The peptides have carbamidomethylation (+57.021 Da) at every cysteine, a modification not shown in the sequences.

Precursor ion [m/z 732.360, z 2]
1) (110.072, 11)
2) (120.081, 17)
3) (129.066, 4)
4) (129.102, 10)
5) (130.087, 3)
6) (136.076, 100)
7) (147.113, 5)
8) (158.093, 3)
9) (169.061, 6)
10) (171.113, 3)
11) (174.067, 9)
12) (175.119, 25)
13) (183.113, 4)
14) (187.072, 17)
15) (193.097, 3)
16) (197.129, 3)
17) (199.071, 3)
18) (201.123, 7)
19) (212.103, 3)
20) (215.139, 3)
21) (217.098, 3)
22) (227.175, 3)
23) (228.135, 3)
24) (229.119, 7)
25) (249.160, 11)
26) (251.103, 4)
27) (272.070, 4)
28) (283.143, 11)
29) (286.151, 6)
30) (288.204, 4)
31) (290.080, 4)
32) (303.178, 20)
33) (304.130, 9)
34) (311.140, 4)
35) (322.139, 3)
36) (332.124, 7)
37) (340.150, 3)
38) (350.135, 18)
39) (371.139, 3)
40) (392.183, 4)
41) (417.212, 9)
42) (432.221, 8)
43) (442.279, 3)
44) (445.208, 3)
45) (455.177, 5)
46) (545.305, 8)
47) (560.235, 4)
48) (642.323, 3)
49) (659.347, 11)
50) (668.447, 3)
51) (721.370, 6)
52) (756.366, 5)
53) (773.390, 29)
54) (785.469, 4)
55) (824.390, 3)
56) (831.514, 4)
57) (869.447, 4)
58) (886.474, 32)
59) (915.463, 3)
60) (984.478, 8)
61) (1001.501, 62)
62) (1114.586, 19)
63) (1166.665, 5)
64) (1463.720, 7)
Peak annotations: Y immonium at 136.076, y(1)-NH3 at 158.093, b(2)-H2O at 169.061, y(1) at 175.119, b(2) at 187.072, internal-ID-CO at 201.123, internal-LN at 228.135, internal-ID at 229.119, y(2)-NH3 at 286.151, y(2) at 303.178, a(3) at 322.139, b(3)-H2O at 332.124, b(3) at 350.135, internal-YID at 392.183, y(3) at 432.221, b(4)-H2O at 445.208, y(4) at 545.305, b(5)-H2O at 560.235, y(5)-NH3 at 642.323, y(5) at 659.347, y(6)-NH3 at 756.366, y(6) at 773.390, y(7)-NH3 at 869.447, y(7) at 886.474, y(8)-NH3 at 984.478, y(8) at 1001.501, y(9) at 1114.586, precursor at 1463.720
Best match: EGYIDLNNLEQR, probability 0.99
PTMs: none
Bond coverage: 10 of 11
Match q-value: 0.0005
Order taken from the database: E1-G2

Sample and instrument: The study covers Spodoptera frugiperda and Trichoplusia ni. Experimental condition: strain: Sf21; material: cells; extract: tryptic peptides, high pH reversed-phase prefractionated; method: MaxQuant Andromeda peak list, HCD FTMS. Proteins were subjected to digestion with trypsin. Processing: isotope clusters collapsed and converted to charge 1; other peaks left as measured.